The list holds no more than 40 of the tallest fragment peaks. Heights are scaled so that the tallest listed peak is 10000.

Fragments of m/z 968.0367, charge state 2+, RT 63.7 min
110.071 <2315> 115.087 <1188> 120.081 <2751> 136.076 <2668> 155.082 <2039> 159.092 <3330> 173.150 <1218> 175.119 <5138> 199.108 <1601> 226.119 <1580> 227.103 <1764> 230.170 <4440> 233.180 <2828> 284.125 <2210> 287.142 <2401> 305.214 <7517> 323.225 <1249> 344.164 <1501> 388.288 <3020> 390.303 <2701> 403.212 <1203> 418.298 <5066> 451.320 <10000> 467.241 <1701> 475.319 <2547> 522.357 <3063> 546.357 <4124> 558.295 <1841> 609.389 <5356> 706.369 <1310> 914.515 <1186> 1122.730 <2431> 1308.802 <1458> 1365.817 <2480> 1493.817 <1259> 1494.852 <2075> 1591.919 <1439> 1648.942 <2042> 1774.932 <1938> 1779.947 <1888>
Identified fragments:
175.119 y1
1122.730 y7
1308.802 y9
1365.817 y10
1494.852 y11
1591.919 y12
1648.942 y13
287.142 b2
344.164 b3
284.125 int GPE
120.081 imm F
305.214 whole tag
Interpretation: [+42.0106]-MLGPEGGEGFVVK[+304.2071]LR [near certain]
Molecular formula: C81[13C]7H144N20[15N]2O24S; Theoretical neutral mass: 1934.0620 Da; Error: -1.6 ppm; Intensity explained: 31%; Cleavages seen: 7 of 14; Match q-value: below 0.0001; Observed mass: 1934.059 Da

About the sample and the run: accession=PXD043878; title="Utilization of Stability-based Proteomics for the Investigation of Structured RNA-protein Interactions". Material from Homo sapiens was analysed. Conditions of this sample: strain: LNCaP; material: nuclear lysate. Protease used: trypsin. Instrument: Orbitrap Exploris 480, HCD.